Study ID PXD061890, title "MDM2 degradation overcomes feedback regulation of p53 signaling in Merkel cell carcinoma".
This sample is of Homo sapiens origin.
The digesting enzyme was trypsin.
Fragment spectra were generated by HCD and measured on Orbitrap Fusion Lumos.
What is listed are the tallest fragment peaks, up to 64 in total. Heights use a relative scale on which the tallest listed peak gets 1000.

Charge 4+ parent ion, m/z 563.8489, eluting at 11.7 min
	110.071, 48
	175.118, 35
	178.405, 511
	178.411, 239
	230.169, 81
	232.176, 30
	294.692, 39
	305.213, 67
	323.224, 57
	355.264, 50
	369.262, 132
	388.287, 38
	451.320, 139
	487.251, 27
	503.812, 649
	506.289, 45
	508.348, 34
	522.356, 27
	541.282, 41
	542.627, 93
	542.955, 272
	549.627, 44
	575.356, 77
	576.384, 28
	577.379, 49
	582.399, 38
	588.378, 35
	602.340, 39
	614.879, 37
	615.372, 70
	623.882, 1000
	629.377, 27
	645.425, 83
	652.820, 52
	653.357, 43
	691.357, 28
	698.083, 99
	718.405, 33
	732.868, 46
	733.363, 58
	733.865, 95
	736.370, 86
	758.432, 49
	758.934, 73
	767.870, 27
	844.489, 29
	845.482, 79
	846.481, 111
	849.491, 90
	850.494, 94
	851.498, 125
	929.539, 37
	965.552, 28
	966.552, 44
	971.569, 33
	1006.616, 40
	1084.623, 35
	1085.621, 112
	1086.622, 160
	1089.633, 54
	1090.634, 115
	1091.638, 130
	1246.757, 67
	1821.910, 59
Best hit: [TMTpro]-K[TMTpro]PGDPPGPPRPPK[TMTpro]
Estimated probability: 99%
Alternatives: nothing close
PTMs: a TMTpro tag on the N-terminus, a TMTpro tag on K1 and a TMTpro tag on K13 | Chemical formula: C85[13C]21H173N21[15N]6O25 | Theoretical neutral mass: 2251.3623 Da | Matched intensity: 40% | From protein: Splicing factor, arginine/serine-rich 19 (SCAF1, Q9H7N4) | Position in protein: 1283-1295 | Species: Homo sapiens | Observed mass: 2251.366 Da
Identified fragments:
	110.071, 48 [?]
	175.118, 35 [?]
	178.405, 511 [?]
	178.411, 239 [?]
	230.169, 81 [?]
	232.176, 30 [?]
	294.692, 39 [?]
	305.213, 67 [whole tag]
	323.224, 57 [?]
	355.264, 50 [?]
	369.262, 132 [b1++]
	388.287, 38 [?]
	451.320, 139 [y1]
	487.251, 27 [?]
	503.812, 649 [b4++]
	506.289, 45 [?]
	508.348, 34 [?]
	522.356, 27 [?]
	541.282, 41 [?]
	542.627, 93 [?]
	542.955, 272 [?]
	549.627, 44 [?]
	575.356, 77 [y8++]
	576.384, 28 [?]
	577.379, 49 [?]
	582.399, 38 [?]
	588.378, 35 [?]
	602.340, 39 [int PPGPPR]
	614.879, 37 [?]
	615.372, 70 [y9-NH3++]
	623.882, 1000 [y9++]
	629.377, 27 [b7++]
	645.425, 83 [y3]
	652.820, 52 [?]
	653.357, 43 [?]
	691.357, 28 [?]
	698.083, 99 [?]
	718.405, 33 [?]
	732.868, 46 [?]
	733.363, 58 [?]
	733.865, 95 [?]
	736.370, 86 [?]
	758.432, 49 [y12++]
	758.934, 73 [y12++ iso1]
	767.870, 27 [?]
	844.489, 29 [b11-NH3++]
	845.482, 79 [?]
	846.481, 111 [?]
	849.491, 90 [?]
	850.494, 94 [?]
	851.498, 125 [?]
	929.539, 37 [?]
	965.552, 28 [?]
	966.552, 44 [?]
	971.569, 33 [?]
	1006.616, 40 [b4]
	1084.623, 35 [?]
	1085.621, 112 [?]
	1086.622, 160 [?]
	1089.633, 54 [?]
	1090.634, 115 [?]
	1091.638, 130 [?]
	1246.757, 67 [y9]
	1821.910, 59 [?]